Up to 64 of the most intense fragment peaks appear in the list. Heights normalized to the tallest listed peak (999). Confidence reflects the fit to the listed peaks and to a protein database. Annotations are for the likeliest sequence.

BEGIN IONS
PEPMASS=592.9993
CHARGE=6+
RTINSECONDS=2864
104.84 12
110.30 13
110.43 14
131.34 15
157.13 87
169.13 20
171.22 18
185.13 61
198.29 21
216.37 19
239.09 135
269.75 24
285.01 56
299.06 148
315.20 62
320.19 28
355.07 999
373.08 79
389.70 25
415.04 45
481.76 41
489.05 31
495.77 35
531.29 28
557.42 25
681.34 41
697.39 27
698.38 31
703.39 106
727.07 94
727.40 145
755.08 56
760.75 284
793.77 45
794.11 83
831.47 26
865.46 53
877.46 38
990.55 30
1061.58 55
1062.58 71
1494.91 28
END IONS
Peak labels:
  760.75 y20 3+
  727.40 y19 3+ 13C
  703.39 y18 3+
  727.07 y19 3+
  157.13 a2
  794.11 y21 3+ 13C
  1062.58 b10 13C
  315.20 y3
  185.13 b2
  1061.58 b10
  865.46 b8
  793.77 y21 3+
  481.76 b9 2+
  531.29 b10 2+
  831.47 y22 3+
Putative peptide: ALAFHPVEPVLVTASEDHTLKLWNLQKTVPAK, good
Modified residues: none; Share of listed intensity explained: 38%; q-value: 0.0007; Protein match: Striatin-3 (STRN3, Q13033); Organism: Homo sapiens; Residues the ladder does not order: A1-L2, A3-E8, S15-V29, P30-K32

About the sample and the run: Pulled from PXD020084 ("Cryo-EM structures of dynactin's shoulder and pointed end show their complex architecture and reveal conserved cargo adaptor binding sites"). Organism(s): Homo sapiens. Experimental condition: run type: fraction series; material: purified dynactin complex from brain; treatment: BS3 crosslinking; dose: 1.5 mM BS3; time: 2 hours crosslinking at 4 °C; extract: peptide size exclusion crosslink enrichment; fraction: SEC fraction 9. The proteins underwent trypsin digestion. Instrument: Orbitrap Fusion Lumos.